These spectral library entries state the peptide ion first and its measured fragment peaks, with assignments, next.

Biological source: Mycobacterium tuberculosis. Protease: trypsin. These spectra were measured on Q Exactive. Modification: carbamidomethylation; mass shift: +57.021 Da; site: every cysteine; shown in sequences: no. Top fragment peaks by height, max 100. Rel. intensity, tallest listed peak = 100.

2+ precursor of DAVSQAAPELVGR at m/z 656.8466
143.573 11
157.210 11
159.076 25 a2
161.829 9
175.120 21 y1
187.071 79 b2
189.554 10
192.385 10
216.097 16 internal-SQ
272.172 15
286.142 25 b3
287.137 26 internal-SQA
444.287 14 y4
670.392 100 y6
671.379 29
741.418 47 y7
812.467 72 y8
813.458 34
923.501 16 y9-NH3
940.514 31 y9
1027.527 59
1028.556 32
1087.571 15
Confidence in the match: very high

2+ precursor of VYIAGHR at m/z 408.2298
143.116 34
171.330 29
175.118 79 y1
214.150 74
214.173 95
235.145 73 a2
242.149 31 internal-IAG
246.154 48
263.139 50 b2
440.234 69 y4
553.317 100 y5
575.272 38
651.549 27
716.385 54 y6
Confidence in the match: very high